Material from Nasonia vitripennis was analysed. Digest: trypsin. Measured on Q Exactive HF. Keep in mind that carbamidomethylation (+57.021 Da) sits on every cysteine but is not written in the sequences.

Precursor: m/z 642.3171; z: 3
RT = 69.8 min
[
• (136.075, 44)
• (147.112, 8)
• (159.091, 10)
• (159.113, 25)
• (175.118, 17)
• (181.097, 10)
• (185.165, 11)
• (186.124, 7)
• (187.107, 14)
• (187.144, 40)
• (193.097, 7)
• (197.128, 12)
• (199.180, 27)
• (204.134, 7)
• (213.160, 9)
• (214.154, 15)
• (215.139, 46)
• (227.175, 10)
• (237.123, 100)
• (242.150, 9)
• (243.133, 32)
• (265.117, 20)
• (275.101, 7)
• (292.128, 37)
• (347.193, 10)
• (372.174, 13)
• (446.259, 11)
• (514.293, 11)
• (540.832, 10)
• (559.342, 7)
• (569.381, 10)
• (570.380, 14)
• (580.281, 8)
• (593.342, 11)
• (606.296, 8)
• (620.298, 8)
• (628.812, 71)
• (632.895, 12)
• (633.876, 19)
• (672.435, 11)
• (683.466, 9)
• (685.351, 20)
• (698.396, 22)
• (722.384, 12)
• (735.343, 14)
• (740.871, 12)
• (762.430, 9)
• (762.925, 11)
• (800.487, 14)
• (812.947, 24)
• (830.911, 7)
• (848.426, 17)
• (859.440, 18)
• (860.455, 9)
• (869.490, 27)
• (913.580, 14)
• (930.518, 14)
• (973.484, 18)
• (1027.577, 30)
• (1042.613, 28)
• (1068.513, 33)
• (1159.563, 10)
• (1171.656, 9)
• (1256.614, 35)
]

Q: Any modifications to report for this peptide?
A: Negative.

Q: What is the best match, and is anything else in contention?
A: TYYQLPWNHESAFIR (confidence 0.99)

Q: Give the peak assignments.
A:
136.075  Imm-Y
159.091  Imm-W
175.118  y(1)
237.123  a(2)
265.117  b(2)
580.281  y(9)^2
593.342  y(5)
620.298  y(10)-NH3^2
628.812  y(10)^2
685.351  y(11)^2
722.384  y(6)
740.871  y(12)-NH3^2
830.911  y(13)^2
859.440  y(7)
973.484  y(8)
1159.563  y(9)
1256.614  y(10)
Probably mixed in: IEELQLIVAEK, 2+, precursor 642.88. Ions: y(1) 147.112, b(2) 243.133, y(3) 347.193, b(3) 372.174, y(4) 446.259, y(5) 559.342, y(7) 800.487, y(9) 1042.613, y(10) 1171.656